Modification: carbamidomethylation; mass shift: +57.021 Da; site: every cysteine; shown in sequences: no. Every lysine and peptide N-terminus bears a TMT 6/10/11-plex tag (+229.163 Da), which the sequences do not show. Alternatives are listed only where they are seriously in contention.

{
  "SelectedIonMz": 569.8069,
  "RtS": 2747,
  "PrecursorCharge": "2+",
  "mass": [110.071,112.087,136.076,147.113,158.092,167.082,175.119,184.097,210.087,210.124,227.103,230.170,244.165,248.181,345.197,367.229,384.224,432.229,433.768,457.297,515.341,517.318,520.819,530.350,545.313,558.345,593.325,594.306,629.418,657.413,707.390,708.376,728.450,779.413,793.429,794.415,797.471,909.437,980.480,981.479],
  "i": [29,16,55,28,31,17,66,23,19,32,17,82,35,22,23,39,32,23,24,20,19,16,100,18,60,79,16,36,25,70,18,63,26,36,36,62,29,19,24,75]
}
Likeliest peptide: DSLYAQGR, 0.99
Intensity explained: 38%
Bond coverage: 6 of 7
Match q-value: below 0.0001
Observed mass: 1137.599 Da
Residues whose order the peaks leave open: Q6-G7
Peak annotations:
112.087,immonium R-NH3
136.076,immonium Y
158.092,y1-NH3
175.119,y1
230.170,tag ion
345.197,b1
432.229,b2
517.318,a3
545.313,b3
707.390,y6
708.376,b4
779.413,b5
794.415,y7

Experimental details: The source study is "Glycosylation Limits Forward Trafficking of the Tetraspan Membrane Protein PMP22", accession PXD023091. The sample comes from Homo sapiens. Conditions of this sample: strain: HEK293; material: cell lysate; treatment: anti-myc co-immunoprecipitation (PMP22 bait); extract: anti-myc immunoprecipitate; method: TMT 6-plex, MudPIT LC-MS/MS. Digestion of the proteins employed trypsin. Fragmentation: HCD.